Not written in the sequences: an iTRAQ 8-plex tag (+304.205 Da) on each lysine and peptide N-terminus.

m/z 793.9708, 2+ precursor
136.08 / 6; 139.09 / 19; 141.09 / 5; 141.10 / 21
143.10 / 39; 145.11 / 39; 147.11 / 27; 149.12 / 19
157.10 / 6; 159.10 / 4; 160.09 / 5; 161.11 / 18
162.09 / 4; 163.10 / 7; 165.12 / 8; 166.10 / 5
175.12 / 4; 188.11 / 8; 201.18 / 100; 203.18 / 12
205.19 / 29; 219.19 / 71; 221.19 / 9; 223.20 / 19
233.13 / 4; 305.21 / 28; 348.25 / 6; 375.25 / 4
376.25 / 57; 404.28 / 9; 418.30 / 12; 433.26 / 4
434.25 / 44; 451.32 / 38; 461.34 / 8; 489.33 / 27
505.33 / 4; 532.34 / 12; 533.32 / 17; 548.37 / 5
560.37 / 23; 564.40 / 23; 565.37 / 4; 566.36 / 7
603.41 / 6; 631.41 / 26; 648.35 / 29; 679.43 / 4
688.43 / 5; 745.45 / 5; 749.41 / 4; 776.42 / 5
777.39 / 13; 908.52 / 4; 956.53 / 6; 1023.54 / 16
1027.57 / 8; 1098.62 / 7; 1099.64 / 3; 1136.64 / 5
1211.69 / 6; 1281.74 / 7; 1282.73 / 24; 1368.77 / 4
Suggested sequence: ALAAGGYDLK (99%)
Mods: only the fixed ones; Error: -1.2 ppm; Matched intensity: 31%; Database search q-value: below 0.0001; Protein: Si:ch211-103n10.5 (A0A3Q1EYA2); Protein's organism: Acanthochromis polyacanthus; Residues the ladder does not order: none
Peak assignments:
  136.08 Y immonium
  305.21 cleaved tag
  348.25 a1+
  376.25 b1+
  451.32 y1+
  461.34 a2+
  489.33 b2+
  560.37 b3+
  564.40 y2+
  631.41 b4+
  679.43 y3+
  688.43 b5+
  745.45 b6+
  908.52 b7+
  956.53 y6+
  1023.54 b8+
  1027.57 y7+
  1098.62 y8+
  1136.64 b9+
  1211.69 y9+

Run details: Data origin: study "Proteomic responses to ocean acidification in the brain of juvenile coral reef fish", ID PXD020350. The biological material was derived from Acanthochromis polyacanthus. Sample conditions: material: whole brain; time: juvenile, 5 weeks old; extract: protein, tryptic peptides, SCX fractionated; mixed channels: control and elevated CO2 (short-term, long-term, inter-generational) for sensitive and tolerant parental phenotypes. Enzymatic digestion was performed using trypsin. The spectra were recorded on Q Exactive HF.